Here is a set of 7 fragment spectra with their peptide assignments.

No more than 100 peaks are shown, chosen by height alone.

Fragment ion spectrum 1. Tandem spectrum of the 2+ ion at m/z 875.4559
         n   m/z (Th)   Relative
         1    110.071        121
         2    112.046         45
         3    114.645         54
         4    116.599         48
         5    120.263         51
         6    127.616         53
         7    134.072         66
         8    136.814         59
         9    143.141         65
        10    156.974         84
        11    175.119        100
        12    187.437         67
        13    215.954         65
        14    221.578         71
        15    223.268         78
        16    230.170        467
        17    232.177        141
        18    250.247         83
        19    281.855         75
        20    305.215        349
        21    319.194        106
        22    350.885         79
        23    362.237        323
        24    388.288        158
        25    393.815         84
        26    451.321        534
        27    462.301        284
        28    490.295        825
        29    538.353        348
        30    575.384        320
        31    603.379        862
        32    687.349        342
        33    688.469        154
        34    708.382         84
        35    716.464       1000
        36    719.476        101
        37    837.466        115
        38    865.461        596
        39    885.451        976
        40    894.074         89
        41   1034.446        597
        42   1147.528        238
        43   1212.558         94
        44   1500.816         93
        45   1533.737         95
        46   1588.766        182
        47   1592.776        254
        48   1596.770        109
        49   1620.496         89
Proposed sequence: [+304.2071]-GQLLC[+45.9877]PTC[+45.9877]SK[+304.2071] (prob. 0.90)
Peaks accounted for:
ion	m/z
intact tag	305.22
b1	362.24
y1	451.32
a2	462.30
b2	490.30
y2	538.35
a3	575.38
b3	603.38
y3	687.35
a4	688.47
b4	716.46
a5	837.47
b5	865.46
y5	885.45
y6	1034.45
y7	1147.53
b8	1212.56

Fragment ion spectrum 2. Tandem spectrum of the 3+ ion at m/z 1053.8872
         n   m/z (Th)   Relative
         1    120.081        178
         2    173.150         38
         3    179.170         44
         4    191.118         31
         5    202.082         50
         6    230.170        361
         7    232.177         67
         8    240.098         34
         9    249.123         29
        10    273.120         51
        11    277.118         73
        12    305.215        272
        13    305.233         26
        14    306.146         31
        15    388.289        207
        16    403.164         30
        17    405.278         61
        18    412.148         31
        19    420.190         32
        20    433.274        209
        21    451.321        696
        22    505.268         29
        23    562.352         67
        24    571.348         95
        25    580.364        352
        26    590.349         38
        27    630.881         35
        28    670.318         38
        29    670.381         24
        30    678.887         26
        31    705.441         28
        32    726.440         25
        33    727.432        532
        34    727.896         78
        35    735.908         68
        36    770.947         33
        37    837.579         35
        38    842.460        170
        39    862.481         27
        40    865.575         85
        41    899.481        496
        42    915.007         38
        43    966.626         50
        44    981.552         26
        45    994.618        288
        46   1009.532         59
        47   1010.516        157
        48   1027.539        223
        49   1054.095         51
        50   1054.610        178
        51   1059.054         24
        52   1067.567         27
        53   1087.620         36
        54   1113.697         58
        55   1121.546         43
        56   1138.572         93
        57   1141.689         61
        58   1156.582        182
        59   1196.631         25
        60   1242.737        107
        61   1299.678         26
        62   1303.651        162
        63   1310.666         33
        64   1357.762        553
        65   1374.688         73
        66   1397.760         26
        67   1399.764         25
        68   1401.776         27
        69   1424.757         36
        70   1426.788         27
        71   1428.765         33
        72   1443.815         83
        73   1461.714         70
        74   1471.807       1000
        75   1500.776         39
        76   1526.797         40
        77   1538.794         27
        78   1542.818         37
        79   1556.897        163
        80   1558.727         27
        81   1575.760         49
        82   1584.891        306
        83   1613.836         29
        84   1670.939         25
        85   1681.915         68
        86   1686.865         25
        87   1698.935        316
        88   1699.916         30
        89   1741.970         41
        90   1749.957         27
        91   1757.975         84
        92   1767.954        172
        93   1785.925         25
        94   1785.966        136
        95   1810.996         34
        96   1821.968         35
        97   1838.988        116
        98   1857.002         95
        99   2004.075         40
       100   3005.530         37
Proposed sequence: (+304.21)-QK(+304.21)EFTDNINSAFEQGDFEK(+304.21) (prob. 0.99)
Chemical formula: C122[13C]21H218N28[15N]6O45; Calculated mass: 3158.6342 Da; Cleavages seen: 18 of 18
Peaks accounted for:
ion	m/z
imm F	120.08
int NS	202.08
int FT	249.12
int NSA	273.12
int EF	277.12
intact tag	305.22
int SAF	306.15
a1	405.28
int NSAF	420.19
b1	433.27
y1	451.32
y6-H2O^2	505.27
y2-H2O	562.35
b4^2	571.35
y2	580.36
b6-H2O^2	670.38
y3	727.43
b7-NH3^2	727.90
a2	837.58
y4	842.46
b2	865.58
y5	899.48
a3	966.63
b3	994.62
y6-H2O	1009.53
y6-NH3	1010.52
y6	1027.54
a4	1113.70
y7-H2O	1138.57
b4	1141.69
y7	1156.58
b5	1242.74
y8	1303.65
b6	1357.76
y9	1374.69
a7	1443.82
y10	1461.71
b7	1471.81
a8	1556.90
y11-NH3	1558.73
y11	1575.76
b8	1584.89
a9	1670.94
b9-NH3	1681.92
b9	1698.94
a10	1757.98
b10-H2O	1767.95
b10	1785.97
b11-H2O	1838.99
b11	1857.00
b12	2004.08

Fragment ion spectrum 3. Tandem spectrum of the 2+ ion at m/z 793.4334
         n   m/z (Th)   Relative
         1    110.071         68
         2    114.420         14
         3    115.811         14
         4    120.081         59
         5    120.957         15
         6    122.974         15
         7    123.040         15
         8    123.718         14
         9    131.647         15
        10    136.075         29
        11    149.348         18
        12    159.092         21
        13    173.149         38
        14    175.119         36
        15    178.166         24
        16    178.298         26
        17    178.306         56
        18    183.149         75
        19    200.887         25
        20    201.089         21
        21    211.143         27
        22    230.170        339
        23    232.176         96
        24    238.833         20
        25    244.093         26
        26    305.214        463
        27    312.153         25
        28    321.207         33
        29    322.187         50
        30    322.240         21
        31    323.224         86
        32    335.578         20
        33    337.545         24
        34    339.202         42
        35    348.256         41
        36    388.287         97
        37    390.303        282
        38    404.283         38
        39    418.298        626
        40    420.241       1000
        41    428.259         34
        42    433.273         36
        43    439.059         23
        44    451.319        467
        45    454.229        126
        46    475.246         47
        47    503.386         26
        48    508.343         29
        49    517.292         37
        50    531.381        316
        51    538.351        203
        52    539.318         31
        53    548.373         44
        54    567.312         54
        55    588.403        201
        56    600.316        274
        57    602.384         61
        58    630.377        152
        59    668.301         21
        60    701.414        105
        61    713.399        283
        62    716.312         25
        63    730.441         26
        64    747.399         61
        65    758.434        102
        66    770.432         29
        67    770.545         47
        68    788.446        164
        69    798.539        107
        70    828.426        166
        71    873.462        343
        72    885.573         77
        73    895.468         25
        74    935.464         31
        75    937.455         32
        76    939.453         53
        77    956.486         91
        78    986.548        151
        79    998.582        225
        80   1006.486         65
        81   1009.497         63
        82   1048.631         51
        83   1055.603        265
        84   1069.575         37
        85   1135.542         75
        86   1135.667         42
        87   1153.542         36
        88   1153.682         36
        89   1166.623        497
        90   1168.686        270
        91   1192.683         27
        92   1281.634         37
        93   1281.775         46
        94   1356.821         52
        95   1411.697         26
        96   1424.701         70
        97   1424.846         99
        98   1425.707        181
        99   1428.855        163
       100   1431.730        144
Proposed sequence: [+304.2071]-DPLQDIC[+45.9877]K[+304.2071] (prob. 0.90)
Peaks accounted for:
ion	m/z
intact tag	305.21
int PLQ	339.20
b1	420.24
y1	451.32
int PLQD	454.23
b2	517.29
int PLQDI	567.31
y2	600.32
a3	602.38
b3	630.38
y3	713.40
int PLQDIC[+45.9877]	716.31
a4	730.44
b4	758.43
y4	828.43
b5	873.46
y5-NH3	939.45
y5	956.49
b6	986.55
y6	1069.58
b7	1135.54
y7	1166.62

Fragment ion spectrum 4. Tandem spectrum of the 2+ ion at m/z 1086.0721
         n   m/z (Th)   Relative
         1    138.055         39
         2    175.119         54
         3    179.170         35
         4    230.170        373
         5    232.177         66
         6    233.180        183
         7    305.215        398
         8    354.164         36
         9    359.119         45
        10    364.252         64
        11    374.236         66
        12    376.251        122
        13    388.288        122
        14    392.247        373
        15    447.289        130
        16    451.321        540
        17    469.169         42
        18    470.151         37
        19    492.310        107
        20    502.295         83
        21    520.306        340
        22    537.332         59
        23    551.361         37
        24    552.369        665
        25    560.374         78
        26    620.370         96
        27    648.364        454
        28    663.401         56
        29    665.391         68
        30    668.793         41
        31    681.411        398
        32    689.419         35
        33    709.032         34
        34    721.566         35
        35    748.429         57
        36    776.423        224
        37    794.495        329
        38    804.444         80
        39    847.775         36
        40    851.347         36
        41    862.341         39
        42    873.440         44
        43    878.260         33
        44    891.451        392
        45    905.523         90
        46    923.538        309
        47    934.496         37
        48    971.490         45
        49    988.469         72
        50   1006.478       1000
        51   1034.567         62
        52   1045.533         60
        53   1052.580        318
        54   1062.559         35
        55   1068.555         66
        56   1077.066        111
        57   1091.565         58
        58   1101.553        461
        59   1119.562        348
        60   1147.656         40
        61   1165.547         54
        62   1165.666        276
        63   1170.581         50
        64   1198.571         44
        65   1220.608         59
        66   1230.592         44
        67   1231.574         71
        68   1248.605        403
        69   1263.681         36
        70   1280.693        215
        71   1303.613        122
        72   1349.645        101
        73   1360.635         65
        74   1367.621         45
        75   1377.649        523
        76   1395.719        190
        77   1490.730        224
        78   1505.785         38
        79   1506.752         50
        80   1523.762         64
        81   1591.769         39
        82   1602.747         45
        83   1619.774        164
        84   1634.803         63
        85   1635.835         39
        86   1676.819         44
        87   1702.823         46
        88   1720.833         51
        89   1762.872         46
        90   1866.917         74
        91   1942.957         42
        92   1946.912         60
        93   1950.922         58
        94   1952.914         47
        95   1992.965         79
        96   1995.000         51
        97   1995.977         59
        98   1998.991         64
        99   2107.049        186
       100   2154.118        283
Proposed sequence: (+304.21)-SQQQDDIEELETK(+304.21) (prob. 0.99)
Chemical formula: C79[13C]14H153N19[15N]4O35; Calculated mass: 2170.1251 Da; Cleavages seen: 12 of 12
Peaks accounted for:
ion	m/z
intact tag	305.22
int QDD	359.12
a1	364.25
b1	392.25
y1	451.32
a2	492.31
b2-H2O	502.30
b2	520.31
y2	552.37
a3	620.37
b3	648.36
y3-H2O	663.40
y3	681.41
a4	748.43
b4	776.42
y4	794.50
b5-H2O	873.44
b5	891.45
y5-H2O	905.52
y5	923.54
b6-H2O	988.47
b6	1006.48
y6-H2O	1034.57
y6	1052.58
precursor-H2O^2	1077.07
a7	1091.57
b7-H2O	1101.55
b7	1119.56
y7-H2O	1147.66
y7	1165.67
a8	1220.61
b8-H2O	1230.59
b8-NH3	1231.57
b8	1248.61
y8	1280.69
a9	1349.65
b9	1377.65
y9	1395.72
b10	1490.73
y10-NH3	1506.75
a11	1591.77
b11-NH3	1602.75
b11	1619.77
y11-NH3	1634.80
b12-H2O	1702.82
b12	1720.83
y12-NH3	1762.87

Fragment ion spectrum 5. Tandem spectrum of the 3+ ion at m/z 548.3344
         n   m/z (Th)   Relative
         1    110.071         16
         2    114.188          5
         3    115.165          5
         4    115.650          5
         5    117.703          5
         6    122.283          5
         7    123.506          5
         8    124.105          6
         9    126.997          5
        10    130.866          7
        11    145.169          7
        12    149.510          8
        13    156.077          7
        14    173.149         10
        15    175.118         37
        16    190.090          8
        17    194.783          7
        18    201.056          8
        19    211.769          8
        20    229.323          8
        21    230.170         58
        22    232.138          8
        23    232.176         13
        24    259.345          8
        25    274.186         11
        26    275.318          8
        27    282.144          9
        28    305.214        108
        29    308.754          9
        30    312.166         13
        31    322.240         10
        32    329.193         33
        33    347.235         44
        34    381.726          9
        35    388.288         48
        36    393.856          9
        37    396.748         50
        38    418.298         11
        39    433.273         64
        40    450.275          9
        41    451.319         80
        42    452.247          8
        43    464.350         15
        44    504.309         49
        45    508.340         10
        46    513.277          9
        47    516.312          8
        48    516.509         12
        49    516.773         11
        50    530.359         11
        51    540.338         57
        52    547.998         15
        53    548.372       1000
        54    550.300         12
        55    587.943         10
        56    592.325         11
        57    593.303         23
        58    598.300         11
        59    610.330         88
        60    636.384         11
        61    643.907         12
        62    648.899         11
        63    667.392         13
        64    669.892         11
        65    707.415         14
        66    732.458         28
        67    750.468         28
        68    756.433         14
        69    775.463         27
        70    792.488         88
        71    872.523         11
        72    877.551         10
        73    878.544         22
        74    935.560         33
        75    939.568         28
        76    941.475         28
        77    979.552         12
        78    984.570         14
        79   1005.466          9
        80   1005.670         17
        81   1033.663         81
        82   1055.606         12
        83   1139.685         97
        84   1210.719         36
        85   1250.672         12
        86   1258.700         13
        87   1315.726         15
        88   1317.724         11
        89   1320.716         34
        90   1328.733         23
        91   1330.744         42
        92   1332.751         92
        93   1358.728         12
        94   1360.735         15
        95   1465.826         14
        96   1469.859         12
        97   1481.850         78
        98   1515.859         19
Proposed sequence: (+304.21)-QAPK(+304.21)PPSPGR (prob. 0.99)
Chemical formula: C61[13C]14H125N17[15N]4O19; Calculated mass: 1641.9812 Da; Cleavages seen: 7 of 9
Peaks accounted for:
ion	m/z
y1	175.12
y2	232.14
int PPS	282.14
intact tag	305.21
y3-NH3	312.17
y3	329.19
b1	433.27
b2	504.31
y5	513.28
y6-H2O	592.33
y6-NH3	593.30
y6	610.33
b7-H2O^2	648.90
a4	1005.67
b4	1033.66
y8	1139.69
y9	1210.72

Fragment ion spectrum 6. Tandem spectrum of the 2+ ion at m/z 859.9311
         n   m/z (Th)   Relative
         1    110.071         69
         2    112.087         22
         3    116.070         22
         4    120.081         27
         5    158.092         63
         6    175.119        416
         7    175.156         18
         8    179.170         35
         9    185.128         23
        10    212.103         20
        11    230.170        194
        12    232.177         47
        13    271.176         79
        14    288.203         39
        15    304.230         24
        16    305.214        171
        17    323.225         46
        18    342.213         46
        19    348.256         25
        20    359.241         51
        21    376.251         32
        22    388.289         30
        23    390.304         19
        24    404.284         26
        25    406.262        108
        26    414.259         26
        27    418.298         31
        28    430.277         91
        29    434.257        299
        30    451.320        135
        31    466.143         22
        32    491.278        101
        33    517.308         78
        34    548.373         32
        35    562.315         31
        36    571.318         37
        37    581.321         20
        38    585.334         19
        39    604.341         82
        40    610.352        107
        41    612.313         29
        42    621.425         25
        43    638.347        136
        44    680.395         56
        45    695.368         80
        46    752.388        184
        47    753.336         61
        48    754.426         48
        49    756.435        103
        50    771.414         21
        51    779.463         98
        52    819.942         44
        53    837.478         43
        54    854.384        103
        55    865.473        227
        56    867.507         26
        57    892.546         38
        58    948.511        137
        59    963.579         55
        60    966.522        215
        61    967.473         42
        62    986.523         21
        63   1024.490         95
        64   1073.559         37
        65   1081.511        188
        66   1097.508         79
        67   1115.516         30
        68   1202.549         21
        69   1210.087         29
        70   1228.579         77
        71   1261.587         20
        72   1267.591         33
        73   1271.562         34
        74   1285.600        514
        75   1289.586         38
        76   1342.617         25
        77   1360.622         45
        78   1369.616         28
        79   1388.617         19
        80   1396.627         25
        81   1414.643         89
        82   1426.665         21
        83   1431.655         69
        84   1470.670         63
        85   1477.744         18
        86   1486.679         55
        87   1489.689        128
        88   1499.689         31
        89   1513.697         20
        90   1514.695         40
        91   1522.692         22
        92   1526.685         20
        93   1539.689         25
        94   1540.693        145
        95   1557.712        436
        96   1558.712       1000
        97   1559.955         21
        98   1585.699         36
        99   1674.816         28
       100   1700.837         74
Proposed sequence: [+304.2071]-EGFGGLTC[+45.9877]SSAAIR (prob. 0.90)
Peaks accounted for:
ion	m/z
imm R-NH3	112.09
imm F	120.08
y1-NH3	158.09
y1	175.12
int AI	185.13
y2-NH3	271.18
y2	288.20
intact tag	305.21
y3-NH3	342.21
y3	359.24
a1	406.26
y4	430.28
b1	434.26
b2	491.28
y5	517.31
y6	604.34
a3	610.35
b3	638.35
b4	695.37
b5	752.39
y7	753.34
a6	837.48
y8	854.38
b6	865.47
b7-H2O	948.51
b7	966.52
y9	967.47
y10	1024.49
y11	1081.51
b8-H2O	1097.51
b8	1115.52
b9	1202.55
y12	1228.58
a10	1261.59
y13-H2O	1267.59
b10-H2O	1271.56
y13	1285.60
b10	1289.59
b11-H2O	1342.62
b11	1360.62
b12	1431.66

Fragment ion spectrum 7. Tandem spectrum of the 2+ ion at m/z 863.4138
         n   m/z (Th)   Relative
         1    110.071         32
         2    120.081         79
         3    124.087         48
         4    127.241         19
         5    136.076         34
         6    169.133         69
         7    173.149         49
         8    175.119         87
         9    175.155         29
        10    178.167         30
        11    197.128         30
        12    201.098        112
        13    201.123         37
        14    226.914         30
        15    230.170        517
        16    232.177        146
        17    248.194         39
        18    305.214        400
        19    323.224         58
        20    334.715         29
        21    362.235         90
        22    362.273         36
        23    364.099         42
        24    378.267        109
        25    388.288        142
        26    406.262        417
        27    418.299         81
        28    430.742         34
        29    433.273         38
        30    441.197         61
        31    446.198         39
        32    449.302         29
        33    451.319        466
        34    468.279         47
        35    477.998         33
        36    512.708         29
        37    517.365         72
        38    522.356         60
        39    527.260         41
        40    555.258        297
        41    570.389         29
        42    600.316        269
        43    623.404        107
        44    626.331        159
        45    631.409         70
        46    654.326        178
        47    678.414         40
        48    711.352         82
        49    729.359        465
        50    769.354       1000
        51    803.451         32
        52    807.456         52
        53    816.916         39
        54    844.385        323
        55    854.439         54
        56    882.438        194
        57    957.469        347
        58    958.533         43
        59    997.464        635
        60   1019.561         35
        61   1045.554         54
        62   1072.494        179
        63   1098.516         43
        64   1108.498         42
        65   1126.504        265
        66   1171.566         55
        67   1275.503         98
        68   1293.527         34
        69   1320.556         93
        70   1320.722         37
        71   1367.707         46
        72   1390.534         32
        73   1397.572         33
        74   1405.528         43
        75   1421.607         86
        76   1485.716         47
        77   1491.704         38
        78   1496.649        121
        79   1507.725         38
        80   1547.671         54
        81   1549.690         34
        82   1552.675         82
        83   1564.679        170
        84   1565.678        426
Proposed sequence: [+304.2071]-TC[+45.9877]VDIDEC[+45.9877]K[+304.2071] (prob. 0.90)
Peaks accounted for:
ion	m/z
intact tag	305.21
int C[+45.9877]VD	364.10
a1	378.27
b1	406.26
y1	451.32
a2	527.26
b2	555.26
y2	600.32
a3	626.33
b3	654.33
y3-H2O	711.35
y3	729.36
b4	769.35
y4	844.39
a5	854.44
b5	882.44
y5	957.47
b6	997.46
y6	1072.49
a7	1098.52
b7-H2O	1108.50
b7	1126.50
y7	1171.57
b8	1275.50
y8	1320.56

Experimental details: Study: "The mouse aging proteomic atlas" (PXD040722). Sample species: Mus musculus. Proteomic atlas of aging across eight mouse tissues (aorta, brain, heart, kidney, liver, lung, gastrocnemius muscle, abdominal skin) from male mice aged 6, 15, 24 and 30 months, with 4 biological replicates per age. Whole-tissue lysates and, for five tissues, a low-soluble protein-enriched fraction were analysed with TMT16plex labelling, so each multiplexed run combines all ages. The proteins underwent trypsin digestion. Acquisition was done on Orbitrap Fusion Lumos.